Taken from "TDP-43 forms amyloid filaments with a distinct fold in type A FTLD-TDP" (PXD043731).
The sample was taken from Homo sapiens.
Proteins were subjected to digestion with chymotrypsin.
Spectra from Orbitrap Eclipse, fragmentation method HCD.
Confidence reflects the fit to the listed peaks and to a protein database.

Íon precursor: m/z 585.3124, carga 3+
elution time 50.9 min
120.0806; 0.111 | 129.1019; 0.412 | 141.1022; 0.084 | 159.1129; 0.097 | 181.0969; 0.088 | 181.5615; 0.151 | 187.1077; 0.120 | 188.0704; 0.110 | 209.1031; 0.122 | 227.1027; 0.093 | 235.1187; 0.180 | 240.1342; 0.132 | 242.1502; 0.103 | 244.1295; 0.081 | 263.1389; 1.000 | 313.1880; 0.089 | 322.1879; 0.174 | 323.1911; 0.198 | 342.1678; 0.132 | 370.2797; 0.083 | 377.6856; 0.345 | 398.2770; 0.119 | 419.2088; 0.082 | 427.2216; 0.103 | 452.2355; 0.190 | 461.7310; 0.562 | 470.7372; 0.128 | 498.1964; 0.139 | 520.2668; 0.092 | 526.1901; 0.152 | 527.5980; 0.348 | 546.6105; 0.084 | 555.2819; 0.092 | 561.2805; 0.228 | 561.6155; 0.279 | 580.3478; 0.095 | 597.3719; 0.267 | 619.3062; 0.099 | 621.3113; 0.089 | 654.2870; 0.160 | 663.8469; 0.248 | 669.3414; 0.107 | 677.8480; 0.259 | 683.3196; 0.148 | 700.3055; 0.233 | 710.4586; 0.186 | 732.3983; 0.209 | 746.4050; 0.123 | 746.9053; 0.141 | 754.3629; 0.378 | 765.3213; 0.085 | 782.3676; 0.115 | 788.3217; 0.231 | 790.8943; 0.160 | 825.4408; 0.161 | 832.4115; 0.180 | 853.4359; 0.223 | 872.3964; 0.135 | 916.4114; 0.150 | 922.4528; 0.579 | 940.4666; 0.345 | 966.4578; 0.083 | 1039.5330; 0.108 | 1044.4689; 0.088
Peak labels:
y2 +PF: 263.1389
y7: 788.3217
y8 +K: 916.4114
y9 +Q: 1044.4689
b4: 398.2770
b6 +QA: 597.3719
b7 +I: 710.4586
b14 2+: 746.4050
b6-NH3: 580.3478
a4: 370.2797
F immonium: 120.0806
b14 2+ 13C: 746.9053
Possible sequences:
* KGVIQAIQKSDEGHPF	fairly high, 90%
Theoretical neutral mass: 1752.9159 Da
Precursor mass error: -0.3 ppm
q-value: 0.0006
Protein match: Reticulon-4 (RTN4, Q9NQC3)
Position in protein: 1058-1073
Observed mass: 1752.915 Da